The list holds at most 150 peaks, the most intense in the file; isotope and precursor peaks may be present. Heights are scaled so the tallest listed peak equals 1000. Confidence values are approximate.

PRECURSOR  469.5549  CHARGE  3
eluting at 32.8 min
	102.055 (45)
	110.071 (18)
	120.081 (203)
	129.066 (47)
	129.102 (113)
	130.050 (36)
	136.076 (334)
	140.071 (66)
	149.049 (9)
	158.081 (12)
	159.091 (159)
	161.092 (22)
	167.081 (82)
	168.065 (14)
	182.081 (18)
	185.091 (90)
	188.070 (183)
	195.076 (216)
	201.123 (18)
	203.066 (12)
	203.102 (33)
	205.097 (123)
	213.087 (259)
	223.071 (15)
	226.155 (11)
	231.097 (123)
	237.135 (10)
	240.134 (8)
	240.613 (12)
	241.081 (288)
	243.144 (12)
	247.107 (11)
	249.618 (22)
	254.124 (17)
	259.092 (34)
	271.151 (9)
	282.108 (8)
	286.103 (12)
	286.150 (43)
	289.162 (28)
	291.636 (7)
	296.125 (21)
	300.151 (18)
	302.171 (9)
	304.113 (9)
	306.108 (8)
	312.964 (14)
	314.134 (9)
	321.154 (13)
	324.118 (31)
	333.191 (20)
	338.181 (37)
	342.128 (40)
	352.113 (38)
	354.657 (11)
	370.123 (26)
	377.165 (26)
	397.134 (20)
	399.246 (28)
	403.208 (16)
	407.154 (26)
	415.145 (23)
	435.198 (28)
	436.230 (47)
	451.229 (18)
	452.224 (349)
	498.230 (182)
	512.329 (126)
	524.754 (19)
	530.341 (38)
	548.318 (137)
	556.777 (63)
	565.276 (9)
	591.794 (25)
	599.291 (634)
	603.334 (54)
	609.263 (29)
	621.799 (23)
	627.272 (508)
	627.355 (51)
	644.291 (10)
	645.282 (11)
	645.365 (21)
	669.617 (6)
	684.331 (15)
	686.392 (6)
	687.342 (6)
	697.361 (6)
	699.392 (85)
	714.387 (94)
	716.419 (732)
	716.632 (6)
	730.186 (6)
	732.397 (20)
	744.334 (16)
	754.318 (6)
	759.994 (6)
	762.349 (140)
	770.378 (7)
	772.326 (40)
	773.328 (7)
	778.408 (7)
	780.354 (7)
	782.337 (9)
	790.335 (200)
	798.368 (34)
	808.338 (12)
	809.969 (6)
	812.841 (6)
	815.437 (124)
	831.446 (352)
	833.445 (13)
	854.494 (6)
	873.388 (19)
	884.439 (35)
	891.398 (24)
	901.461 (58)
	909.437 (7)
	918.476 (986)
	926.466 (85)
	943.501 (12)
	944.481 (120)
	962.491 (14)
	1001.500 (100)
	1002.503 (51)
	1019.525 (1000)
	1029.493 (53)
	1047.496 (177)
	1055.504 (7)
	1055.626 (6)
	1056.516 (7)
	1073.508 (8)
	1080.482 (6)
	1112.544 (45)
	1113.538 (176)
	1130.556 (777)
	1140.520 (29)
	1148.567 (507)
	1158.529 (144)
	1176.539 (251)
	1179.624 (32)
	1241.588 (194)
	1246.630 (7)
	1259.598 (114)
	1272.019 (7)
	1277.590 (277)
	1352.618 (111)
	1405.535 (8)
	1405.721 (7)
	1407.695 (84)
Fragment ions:
- 205.097: y1 +W
- 333.191: y2 +K
- 603.334: y4 +RN
- 302.171: y4²⁺
- 716.419: y5 +L
- 831.446: y6 +D
- 918.476: y7 +S
- 1019.525: y8 +T
- 1148.567: y9 +E
- 259.092: b2 +EE
- 699.392: y5-NH3
- 451.229: y7-NH3²⁺
- 1130.556: y9-H2O
- 1259.598: y10-H2O
- 241.081: b2-H2O
- 370.123: b3-H2O
- 102.055: a1
- 231.097: a2
- 203.066: internal SD
- 243.144: internal NK
- 271.151: internal RN
- 286.103: internal TSD-H2O
- 304.113: internal TSD
- 399.246: internal RNK
- 512.329: internal LRNK
- 159.091: imm(W)
Best candidate: EEETSDLRNKW (confidence 0.99)
Mods: none
Formula: C59H91N17O23
Mass error: -3.2 ppm
Explained intensity: 43%
Protein match: Piezo-type mechanosensitive ion channel component 2 (PIEZO2, Q9H5I5)
Organism: Homo sapiens
Residues the ladder does not order: R8-N9
Likely co-fragmented peptide: ETEREYFNRY/3 at m/z 469.55, with y1 182.081, y2 338.181, y3 452.224, y4 599.291, b5 645.282, y5 762.349, y6 891.398, y7 1047.496, y8 1176.539, y9 1277.590

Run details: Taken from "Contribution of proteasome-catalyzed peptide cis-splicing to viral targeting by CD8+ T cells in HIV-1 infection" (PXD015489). The sample originates from Homo sapiens. Conditions of this sample: strain: C8166; material: T cell line cells; treatment: uninfected; extract: HLA class I-bound peptides (W6/32 immunoprecipitation). No enzymatic digestion preceded the measurement of these peptides. Measurements were performed with Orbitrap Fusion Lumos as the instrument.